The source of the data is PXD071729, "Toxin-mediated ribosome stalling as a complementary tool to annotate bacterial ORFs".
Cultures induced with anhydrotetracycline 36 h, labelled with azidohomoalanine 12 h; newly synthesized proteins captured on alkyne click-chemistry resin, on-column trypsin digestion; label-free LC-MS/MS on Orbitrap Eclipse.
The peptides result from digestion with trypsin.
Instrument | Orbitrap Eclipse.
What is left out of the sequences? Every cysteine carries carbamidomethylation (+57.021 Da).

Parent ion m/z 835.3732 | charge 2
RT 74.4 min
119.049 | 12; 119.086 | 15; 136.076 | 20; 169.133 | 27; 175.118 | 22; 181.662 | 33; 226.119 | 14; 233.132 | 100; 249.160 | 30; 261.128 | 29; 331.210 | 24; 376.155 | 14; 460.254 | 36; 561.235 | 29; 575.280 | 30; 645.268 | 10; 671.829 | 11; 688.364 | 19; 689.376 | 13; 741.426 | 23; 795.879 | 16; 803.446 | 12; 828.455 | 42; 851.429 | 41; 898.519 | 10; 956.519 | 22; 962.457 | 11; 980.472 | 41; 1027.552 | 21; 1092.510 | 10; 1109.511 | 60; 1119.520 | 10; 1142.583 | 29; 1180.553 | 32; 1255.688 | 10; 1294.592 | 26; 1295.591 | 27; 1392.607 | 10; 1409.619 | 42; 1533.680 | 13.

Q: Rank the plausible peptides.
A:
1) M(+15.99)IDNAEEYLDEGVR [0.99]

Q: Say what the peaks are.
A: a2 = 233.132, y9 = 1109.511, y12 = 1409.619, y8 = 980.472, y7 = 851.429, y4 = 460.254, y10 = 1180.553, y5 = 575.280, b5 = 561.235, b2 = 261.128, y11 isotope = 1295.591, y11 = 1294.592, y3 = 331.210, y1 = 175.118, imm. Y = 136.076, y6 = 688.364, b3 = 376.155, y8-18 = 962.457, y12-17 = 1392.607

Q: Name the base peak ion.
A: The peak at m/z 233.132 comes from a2, that is, the first 2 residues (MI), charge 1+, minus CO.

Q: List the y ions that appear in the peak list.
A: y1, y3, y4, y5, y6, y7, y8, y9, y10, y11 and y12.

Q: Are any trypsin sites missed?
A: No, none.